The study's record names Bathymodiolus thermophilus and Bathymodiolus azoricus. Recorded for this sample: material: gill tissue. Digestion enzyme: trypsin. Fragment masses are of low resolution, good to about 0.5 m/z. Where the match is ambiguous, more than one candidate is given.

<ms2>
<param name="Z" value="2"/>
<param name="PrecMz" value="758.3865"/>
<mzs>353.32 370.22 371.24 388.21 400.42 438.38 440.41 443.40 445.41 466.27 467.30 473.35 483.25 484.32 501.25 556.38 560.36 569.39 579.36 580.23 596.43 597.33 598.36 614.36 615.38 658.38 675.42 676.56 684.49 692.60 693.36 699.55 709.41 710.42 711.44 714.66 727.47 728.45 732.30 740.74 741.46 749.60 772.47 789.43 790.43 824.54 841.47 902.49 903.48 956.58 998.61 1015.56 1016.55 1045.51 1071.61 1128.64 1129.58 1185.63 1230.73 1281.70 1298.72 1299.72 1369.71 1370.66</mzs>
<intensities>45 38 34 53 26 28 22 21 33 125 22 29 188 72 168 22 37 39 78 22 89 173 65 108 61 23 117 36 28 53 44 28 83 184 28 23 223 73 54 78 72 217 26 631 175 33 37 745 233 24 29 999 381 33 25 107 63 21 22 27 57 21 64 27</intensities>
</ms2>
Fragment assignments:
445.41	y4
560.36	y5 +D
675.42	y6 +D
789.43	y7 +N
902.49	y8 +I
1015.56	y9 +I
1128.64	y10 +I
388.21	b4
501.25	b5 +I
614.36	b6 +I
727.47	b7 +I
841.47	b8 +N
956.58	b9 +D
1071.61	b10 +D
1185.63	b11 +N
1298.72	b12 +L
1369.71	b13 +A
658.38	y6-NH3
772.47	y7-NH3
998.61	y9-NH3
370.22	b4-H2O
483.25	b5-H2O
596.43	b6-H2O
597.33	b6-NH3
709.41	b7-H2O
710.42	b7-NH3
824.54	b8-NH3
1281.70	b12-NH3
473.35	a5
749.60	precursor-H2O^2
598.36	b6-NH3 M+1
676.56	y6 M+1
711.44	b7-NH3 M+1
728.45	b7 M+1
790.43	y7 M+1
903.48	y8 M+1
1016.55	y9 M+1
1129.58	y10 M+1
1299.72	b12 M+1
1370.66	b13 M+1
Plausible peptides:
- GNDTIIINDDNLAK: confident, 99%
Elemental formula: C63H106N18O25
Precursor error: +0.5 ppm
Cleavages seen: 10 of 13
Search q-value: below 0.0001
Neutral mass: 1514.758 Da
Order not shown by the fragments: G1-T4